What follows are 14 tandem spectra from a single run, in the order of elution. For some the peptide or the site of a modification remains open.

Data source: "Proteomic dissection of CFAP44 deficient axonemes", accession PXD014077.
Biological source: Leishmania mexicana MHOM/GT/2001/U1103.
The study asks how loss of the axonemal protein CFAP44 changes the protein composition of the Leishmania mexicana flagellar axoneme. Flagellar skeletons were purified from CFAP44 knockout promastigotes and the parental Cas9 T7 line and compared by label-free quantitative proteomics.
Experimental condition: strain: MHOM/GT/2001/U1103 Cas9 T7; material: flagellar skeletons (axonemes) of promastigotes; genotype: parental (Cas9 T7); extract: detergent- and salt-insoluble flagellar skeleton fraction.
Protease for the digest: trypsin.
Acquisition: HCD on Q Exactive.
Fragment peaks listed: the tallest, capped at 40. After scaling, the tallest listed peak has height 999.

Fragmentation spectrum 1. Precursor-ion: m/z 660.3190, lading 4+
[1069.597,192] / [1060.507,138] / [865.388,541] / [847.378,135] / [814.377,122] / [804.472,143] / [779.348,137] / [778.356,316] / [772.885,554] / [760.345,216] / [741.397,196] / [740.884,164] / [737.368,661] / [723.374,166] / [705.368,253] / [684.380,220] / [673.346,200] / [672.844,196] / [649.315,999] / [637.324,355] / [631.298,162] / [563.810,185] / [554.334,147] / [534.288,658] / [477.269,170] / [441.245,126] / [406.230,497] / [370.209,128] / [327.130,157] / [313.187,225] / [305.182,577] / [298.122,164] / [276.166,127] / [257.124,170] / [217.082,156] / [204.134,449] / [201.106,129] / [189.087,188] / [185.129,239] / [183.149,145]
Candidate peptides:
* ALQQLLHQHGM[+15.9949]AEAPMSEN[+0.9840]GATTGK selected as M+1 (prob. 90%)
Organism: Leishmania mexicana
Ion assignments:
  185.129 b2
  189.087 int SE-CO
  204.134 y2
  217.082 int SE
  257.124 int QQ
  305.182 y3
  313.187 b3
  370.209 int LQQ
  406.230 y4
  441.245 b4
  477.269 y5
  534.288 y6
  554.334 b5
  563.810 b10^2+
  637.324 b11^2+
  649.315 y7
  672.844 b12^2+
  673.346 b12^2+ isotope
  737.368 b13^2+
  760.345 y8-H2O
  772.885 b14^2+
  778.356 y8
  804.472 b7
  847.378 y9-H2O
  865.388 y9
  1069.597 b9

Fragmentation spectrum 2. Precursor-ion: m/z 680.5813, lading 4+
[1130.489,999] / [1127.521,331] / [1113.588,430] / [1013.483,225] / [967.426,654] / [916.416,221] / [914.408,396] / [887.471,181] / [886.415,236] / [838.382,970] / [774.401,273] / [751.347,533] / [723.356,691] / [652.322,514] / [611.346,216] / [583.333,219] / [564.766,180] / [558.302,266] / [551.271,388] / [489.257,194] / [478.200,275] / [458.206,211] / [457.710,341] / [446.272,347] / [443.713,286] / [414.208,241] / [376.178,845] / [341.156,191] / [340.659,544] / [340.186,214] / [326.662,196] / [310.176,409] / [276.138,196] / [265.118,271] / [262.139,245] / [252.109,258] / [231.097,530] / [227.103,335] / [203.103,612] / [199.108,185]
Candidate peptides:
* DAARHEAYVNPEHNPELYSTLYK selected as M+2 (prob. 90%)
* DAARHEAYVNPEHN[+0.9840]PELYSTLYK selected as M+1 (prob. 5%)
Organism: Leishmania mexicana
Ion assignments for the first candidate:
  276.138 b5^2+
  310.176 y2
  340.186 int PEL
  340.659 b6^2+
  376.178 b7^2+
  414.208 b4
  457.710 b8^2+
  551.271 b5
  611.346 y5
  723.356 a7
  751.347 b7
  774.401 y6
  886.415 a8
  887.471 y7
  914.408 b8
  1013.483 b9
  1113.588 y9
  1127.521 b10

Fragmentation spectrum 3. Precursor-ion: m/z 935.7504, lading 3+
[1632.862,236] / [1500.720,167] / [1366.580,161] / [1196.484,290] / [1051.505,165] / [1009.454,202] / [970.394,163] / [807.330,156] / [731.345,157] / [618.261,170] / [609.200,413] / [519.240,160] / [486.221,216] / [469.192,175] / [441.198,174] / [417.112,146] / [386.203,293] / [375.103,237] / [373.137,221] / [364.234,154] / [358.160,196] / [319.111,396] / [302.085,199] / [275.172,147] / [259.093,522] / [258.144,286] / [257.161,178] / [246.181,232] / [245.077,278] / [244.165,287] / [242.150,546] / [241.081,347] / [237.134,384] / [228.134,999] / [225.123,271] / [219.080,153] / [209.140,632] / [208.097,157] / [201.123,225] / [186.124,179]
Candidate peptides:
* LQEDLYDISMQRDPEYC[+57.0215]QDEQK selected as M+2 (prob. 90%)
Organism: Leishmania mexicana
Ion assignments:
  225.123 b2-NH3
  242.150 b2
  257.161 y2-H2O
  258.144 y2-NH3
  275.172 y2
  358.160 int EDL
  373.137 int QED
  386.203 y3-H2O
  469.192 b4-NH3
  486.221 b4
  519.240 y4
  807.330 y6
  970.394 y7
  1196.484 y9

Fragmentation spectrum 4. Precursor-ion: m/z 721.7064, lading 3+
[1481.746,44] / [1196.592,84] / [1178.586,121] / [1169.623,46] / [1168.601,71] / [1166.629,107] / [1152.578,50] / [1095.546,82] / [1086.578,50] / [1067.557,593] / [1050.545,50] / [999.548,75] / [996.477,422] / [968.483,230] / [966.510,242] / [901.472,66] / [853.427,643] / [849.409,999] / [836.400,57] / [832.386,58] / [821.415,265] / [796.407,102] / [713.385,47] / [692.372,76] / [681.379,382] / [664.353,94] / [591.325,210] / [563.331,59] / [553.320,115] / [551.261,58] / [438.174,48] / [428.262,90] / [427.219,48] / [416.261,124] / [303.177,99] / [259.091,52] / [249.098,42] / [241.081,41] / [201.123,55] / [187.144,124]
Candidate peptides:
* RVTAYEEFVTIGDQHLQR selected as M+1 (prob. 99%)
Organism: Leishmania mexicana
Ion assignments:
  201.123 int VT
  241.081 int EE-H2O
  259.091 int EE
  303.177 y2
  416.261 y3
  427.219 y7^2+
  428.262 b4
  438.174 int GDQH
  553.320 y4
  563.331 a5
  591.325 b5
  664.353 y5-NH3
  681.379 y5
  796.407 y6
  821.415 a7
  832.386 b7-NH3
  836.400 y7-NH3
  849.409 b7
  853.427 y7
  966.510 y8
  968.483 a8
  996.477 b8
  1067.557 y9
  1095.546 b9
  1166.629 y10
  1168.601 a10
  1178.586 b10-H2O
  1196.592 b10

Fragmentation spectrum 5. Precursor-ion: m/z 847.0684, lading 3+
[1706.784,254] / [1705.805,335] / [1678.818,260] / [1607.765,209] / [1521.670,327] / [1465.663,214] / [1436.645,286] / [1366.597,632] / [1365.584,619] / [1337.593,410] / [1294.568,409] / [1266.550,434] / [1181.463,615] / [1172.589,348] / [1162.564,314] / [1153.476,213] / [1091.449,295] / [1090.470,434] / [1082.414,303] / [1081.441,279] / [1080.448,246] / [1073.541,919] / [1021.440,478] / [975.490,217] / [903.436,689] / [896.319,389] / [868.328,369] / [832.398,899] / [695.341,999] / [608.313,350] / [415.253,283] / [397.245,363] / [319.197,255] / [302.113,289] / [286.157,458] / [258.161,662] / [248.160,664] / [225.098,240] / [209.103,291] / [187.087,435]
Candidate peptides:
* VWDYDRGEC[+57.0215]IAVGLAHSC[+57.0215]SITK selected as M+2 (prob. 99%)
Organism: Leishmania mexicana
Ion assignments:
  209.103 int AH
  225.098 int HS
  248.160 y2
  258.161 a2
  286.157 b2
  302.113 int WD
  608.313 y5
  695.341 y6
  832.398 y7
  903.436 y8
  1021.440 b8
  1073.541 y10
  1080.448 b19-NH3^2+
  1153.476 a9
  1172.589 y11
  1181.463 b9
  1266.550 a10
  1294.568 b10
  1337.593 a11
  1365.584 b11
  1366.597 b11 isotope
  1521.670 b13
  1705.805 b15

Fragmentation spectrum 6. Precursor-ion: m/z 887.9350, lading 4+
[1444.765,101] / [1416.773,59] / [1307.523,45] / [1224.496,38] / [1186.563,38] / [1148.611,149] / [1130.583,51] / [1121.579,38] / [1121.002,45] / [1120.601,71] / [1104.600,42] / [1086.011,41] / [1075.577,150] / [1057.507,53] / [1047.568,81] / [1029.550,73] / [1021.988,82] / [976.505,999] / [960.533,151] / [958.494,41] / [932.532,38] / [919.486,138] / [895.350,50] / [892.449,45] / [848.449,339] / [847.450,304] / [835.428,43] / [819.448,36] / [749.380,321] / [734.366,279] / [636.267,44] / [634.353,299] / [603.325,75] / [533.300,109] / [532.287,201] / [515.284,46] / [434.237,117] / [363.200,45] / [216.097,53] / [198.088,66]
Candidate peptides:
* RLFDAMLLSTPAGAHSN[+0.9840]GSDAGSNTVGAVDTVATSR selected as M+1 (prob. 90%)
Organism: Leishmania mexicana
Ion assignments:
  198.088 int NT-H2O
  216.097 int NT
  363.200 y3
  434.237 y4
  532.287 b4
  533.300 y5
  603.325 b5
  634.353 y6
  734.366 b6
  749.380 y7
  847.450 b7
  848.449 y8
  892.449 b17^2+
  919.486 y9
  958.494 y10-H2O
  960.533 b8
  976.505 y10
  1021.988 b20^2+
  1029.550 b9-H2O
  1047.568 b9
  1057.507 b21^2+
  1075.577 y11
  1086.011 b22^2+
  1148.611 b10
  1186.563 b24^2+
  1416.773 a14
  1444.765 b14

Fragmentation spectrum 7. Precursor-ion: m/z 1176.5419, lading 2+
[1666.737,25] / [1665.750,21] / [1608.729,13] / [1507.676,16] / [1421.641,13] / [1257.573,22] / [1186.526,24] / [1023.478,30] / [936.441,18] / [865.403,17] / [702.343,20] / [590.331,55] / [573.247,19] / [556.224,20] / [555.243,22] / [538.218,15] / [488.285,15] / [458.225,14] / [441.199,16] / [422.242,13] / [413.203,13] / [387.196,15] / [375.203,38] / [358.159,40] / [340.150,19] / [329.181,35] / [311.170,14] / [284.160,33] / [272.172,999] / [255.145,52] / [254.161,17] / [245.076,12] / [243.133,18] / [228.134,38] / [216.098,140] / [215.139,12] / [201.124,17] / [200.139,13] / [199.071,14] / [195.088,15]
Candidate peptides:
* TNLEDLGTSYAYSAYSIDDPR selected as M+1 (prob. 99%)
Organism: Leishmania mexicana
Ion assignments:
  199.071 b2-NH3
  200.139 int NL-CO
  201.124 int SI
  215.139 int LE-CO
  216.098 b2
  228.134 int NL
  243.133 int LE
  245.076 int ED
  254.161 y2-H2O
  255.145 y2-NH3
  272.172 y2
  311.170 b3-H2O
  329.181 b3
  340.150 int LED-H2O
  358.159 int LED
  387.196 y3
  441.199 b4-NH3
  458.225 b4
  555.243 b5-H2O
  556.224 b5-NH3
  573.247 b5
  702.343 y6
  865.403 y7
  936.441 y8
  1023.478 y9
  1186.526 y10
  1257.573 y11
  1507.676 y13
  1608.729 y14
  1665.750 y15

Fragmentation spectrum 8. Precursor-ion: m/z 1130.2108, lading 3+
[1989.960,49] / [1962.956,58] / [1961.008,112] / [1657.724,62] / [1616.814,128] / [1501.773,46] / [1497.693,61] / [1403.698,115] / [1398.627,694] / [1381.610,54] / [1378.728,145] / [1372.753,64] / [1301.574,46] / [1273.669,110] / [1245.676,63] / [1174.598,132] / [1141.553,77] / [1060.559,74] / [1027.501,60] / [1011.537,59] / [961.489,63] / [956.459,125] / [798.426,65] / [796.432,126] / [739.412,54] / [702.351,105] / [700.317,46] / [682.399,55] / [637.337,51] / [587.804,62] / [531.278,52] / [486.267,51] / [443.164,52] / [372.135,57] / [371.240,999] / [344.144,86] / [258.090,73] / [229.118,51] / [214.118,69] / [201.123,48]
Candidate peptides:
* VNPNYRGPLYVVEDLC[+57.0215]VPC[+57.0215]NAC[+57.0215]GGPVDPVR selected as M+2 (prob. 99%)
Organism: Leishmania mexicana
Ion assignments:
  201.123 int VE-CO
  214.118 b2
  229.118 int VE
  258.090 int PC[+57.0215]
  344.144 int VED
  371.240 y3
  372.135 int PC[+57.0215]N
  486.267 y4
  587.804 b10^2+
  637.337 b11^2+
  739.412 y7
  796.432 y8
  956.459 y9
  1011.537 b9
  1027.501 y10
  1141.553 y11
  1174.598 b10
  1245.676 a11
  1273.669 b11
  1301.574 y12
  1381.610 y13-NH3
  1398.627 y13
  1497.693 y14
  1501.773 b13
  1616.814 b14
  1657.724 y15

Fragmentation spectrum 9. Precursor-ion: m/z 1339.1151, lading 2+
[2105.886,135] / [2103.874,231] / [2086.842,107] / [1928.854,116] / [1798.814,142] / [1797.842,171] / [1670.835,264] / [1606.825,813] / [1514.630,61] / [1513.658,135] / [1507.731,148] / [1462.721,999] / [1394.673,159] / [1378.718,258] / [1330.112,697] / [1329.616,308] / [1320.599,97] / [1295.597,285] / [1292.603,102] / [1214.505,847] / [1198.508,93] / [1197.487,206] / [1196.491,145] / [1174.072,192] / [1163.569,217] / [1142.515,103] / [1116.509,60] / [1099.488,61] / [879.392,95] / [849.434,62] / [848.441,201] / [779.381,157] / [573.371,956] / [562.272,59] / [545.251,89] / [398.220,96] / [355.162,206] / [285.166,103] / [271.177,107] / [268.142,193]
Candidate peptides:
* QRYNWMGYDGIESVEC[+57.0215]DTALLR selected as M+1 (prob. 90%)
Organism: Leishmania mexicana
Ion assignments:
  268.142 b2-NH3
  271.177 y2-NH3
  285.166 b2
  545.251 b4-NH3
  562.272 b4
  573.371 y5
  848.441 y7
  879.392 b6
  1099.488 b8
  1163.569 y10
  1196.491 b9-H2O
  1197.487 b9-NH3
  1214.505 b9
  1292.603 y11
  1329.616 prec-H2O^2+
  1330.112 prec-NH3^2+
  1462.721 y13
  1513.658 b12
  1797.842 y16
  1928.854 y17
  2086.842 b17-NH3
  2103.874 b17

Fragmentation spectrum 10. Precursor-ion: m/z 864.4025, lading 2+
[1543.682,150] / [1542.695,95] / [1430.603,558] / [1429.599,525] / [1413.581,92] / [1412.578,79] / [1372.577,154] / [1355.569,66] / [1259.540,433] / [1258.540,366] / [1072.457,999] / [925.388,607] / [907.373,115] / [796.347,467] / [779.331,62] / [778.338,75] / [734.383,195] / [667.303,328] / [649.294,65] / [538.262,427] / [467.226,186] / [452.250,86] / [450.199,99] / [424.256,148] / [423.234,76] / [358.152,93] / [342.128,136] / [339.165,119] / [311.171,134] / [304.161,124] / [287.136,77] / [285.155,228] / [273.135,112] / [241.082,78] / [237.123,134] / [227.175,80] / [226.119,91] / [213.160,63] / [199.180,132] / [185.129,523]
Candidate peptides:
* ALLGNWFEEEAYER selected as M+1 (prob. 85%)
* something else (prob. 15%)
Organism: Leishmania mexicana
Ion assignments:
  185.129 b2
  199.180 int LL-CO
  227.175 int LL
  285.155 int LGN
  287.136 y2-NH3
  304.161 y2
  358.152 int GNW
  450.199 y3-NH3
  452.250 b5-NH3
  467.226 y3
  538.262 y4
  649.294 y5-H2O
  667.303 y5
  778.338 y6-H2O
  796.347 y6
  907.373 y7-H2O
  925.388 y7
  1072.457 y8
  1258.540 y9
  1259.540 y9 isotope
  1372.577 y10
  1412.578 y11-NH3
  1413.581 y11-NH3 isotope
  1429.599 y11
  1430.603 y11 isotope
  1542.695 y12

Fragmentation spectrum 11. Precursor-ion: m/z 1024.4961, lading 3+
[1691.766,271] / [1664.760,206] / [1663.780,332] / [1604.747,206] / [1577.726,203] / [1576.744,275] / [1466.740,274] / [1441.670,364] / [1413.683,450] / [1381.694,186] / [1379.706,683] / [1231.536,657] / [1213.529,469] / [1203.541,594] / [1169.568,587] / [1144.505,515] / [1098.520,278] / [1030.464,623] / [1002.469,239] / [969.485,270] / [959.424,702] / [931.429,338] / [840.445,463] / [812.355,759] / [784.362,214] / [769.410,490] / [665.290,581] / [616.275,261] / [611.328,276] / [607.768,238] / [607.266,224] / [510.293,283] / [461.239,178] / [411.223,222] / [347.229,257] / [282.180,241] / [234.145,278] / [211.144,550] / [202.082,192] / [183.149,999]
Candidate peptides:
* RSEYEFFANSPIYSPIAEEAGTTYLSK selected as M+1 (prob. 99%)
Organism: Leishmania mexicana
Ion assignments:
  183.149 int PI-CO
  202.082 int NS
  211.144 int PI
  234.145 y2
  282.180 int PIA
  347.229 y3
  411.223 int PIAE
  461.239 int SPIY
  510.293 y4
  607.266 b10-H2O^2+
  607.768 b10-H2O^2+ isotope
  616.275 b10^2+
  665.290 b5
  769.410 y7
  784.362 a6
  812.355 b6
  840.445 y8
  931.429 a7
  959.424 b7
  969.485 y9
  1002.469 a8
  1030.464 b8
  1098.520 y10
  1144.505 b9
  1169.568 y11
  1203.541 a10
  1213.529 b10-H2O
  1231.536 b10
  1379.706 y13
  1413.683 a12
  1441.670 b12
  1466.740 y14
  1576.744 a13
  1604.747 b13
  1663.780 a14
  1691.766 b14

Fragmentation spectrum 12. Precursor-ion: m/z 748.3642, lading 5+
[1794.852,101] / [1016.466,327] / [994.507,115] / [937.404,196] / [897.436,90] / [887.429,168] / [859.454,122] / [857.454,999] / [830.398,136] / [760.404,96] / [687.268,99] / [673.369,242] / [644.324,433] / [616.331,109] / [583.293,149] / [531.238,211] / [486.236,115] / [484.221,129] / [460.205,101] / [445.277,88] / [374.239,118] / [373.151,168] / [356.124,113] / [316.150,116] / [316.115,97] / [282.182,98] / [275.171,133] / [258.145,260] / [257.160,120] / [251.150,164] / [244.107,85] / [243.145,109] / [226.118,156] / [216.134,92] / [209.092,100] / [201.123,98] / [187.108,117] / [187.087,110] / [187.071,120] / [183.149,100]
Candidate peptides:
* SKEDAIWGEISVEWANKPLDDMDLHPSPMAVQK selected as M+1 (prob. 45%)
* SKEDAIWGEISVEWAN[+0.9840]KPLDDMDLHPSPMAVQK (prob. 45%)
Organism: Leishmania mexicana
Ion assignments for the first candidate:
  187.071 int DA
  187.108 int SV
  201.123 int IS
  216.134 b2
  243.145 int NK
  244.107 int WG
  251.150 int LH
  257.160 y2-H2O
  258.145 y2-NH3
  275.171 y2
  316.115 int EDA
  316.150 int SVE
  373.151 int WGE
  374.239 y3
  445.277 y4
  460.205 b4
  484.221 int PSPMA
  486.236 int DAIW
  531.238 b5
  583.293 int PSPMAV
  616.331 a6
  644.324 b6
  673.369 y6
  687.268 int PLDDMD
  760.404 y7
  830.398 b7
  857.454 y8
  887.429 b8
  897.436 y16^2+
  994.507 y9
  1016.466 b9

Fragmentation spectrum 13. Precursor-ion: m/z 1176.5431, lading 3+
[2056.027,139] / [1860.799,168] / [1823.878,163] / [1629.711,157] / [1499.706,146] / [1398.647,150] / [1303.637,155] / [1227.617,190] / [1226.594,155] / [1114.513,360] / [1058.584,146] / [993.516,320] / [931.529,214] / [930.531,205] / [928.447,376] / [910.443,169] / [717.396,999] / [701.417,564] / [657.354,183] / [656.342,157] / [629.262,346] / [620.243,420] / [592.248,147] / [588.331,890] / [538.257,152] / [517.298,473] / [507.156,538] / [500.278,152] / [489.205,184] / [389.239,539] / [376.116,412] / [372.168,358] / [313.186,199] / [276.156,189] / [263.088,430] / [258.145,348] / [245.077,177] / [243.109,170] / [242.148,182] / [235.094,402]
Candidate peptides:
* MMEDIMNATQIQNALASTDDQM[+15.9949]QTQLAQLEK selected as M+1 (prob. 45%)
* MMEDIMNATQIQN[+0.9840]ALASTDDQM[+15.9949]QTQLAQLEK (prob. 15%)
* MMEDIMN[+0.9840]ATQIQNALASTDDQM[+15.9949]QTQLAQLEK (prob. 15%)
* MMEDIM[+15.9949]NATQIQNALASTDDQMQTQLAQLEK selected as M+1 (prob. 5%)
* something else (prob. 20%)
Ion assignments for the first candidate:
  235.094 a2
  242.148 int QI
  243.109 int QN
  245.077 b2-H2O
  258.145 y2-H2O
  263.088 b2
  276.156 y2
  313.186 int QLA
  376.116 int MED
  389.239 y3
  489.205 int MEDI
  500.278 y4-NH3
  507.156 b4
  517.298 y4
  588.331 y5
  592.248 a5
  620.243 b5
  701.417 y6
  930.531 y8
  931.529 y8 isotope
  1058.584 y9

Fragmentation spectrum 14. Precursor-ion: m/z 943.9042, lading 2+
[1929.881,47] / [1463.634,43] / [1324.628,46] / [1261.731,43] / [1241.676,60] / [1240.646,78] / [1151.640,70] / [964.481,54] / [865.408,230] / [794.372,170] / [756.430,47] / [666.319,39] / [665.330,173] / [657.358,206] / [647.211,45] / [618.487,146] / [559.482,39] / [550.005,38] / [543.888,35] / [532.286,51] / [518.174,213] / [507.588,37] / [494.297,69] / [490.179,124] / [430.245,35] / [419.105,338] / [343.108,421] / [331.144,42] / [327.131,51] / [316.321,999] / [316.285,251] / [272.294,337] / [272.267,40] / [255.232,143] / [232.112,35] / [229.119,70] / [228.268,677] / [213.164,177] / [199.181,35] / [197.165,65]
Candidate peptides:
* C[+39.9949]SGMVEEFVAESC[+57.0215]SAIK (prob. 35%)
* something else (prob. 65%)
Ion assignments:
  419.105 b4
  490.179 a5
  518.174 b5
  647.211 b6
  665.330 y6
  794.372 y7
  865.408 y8
  964.481 y9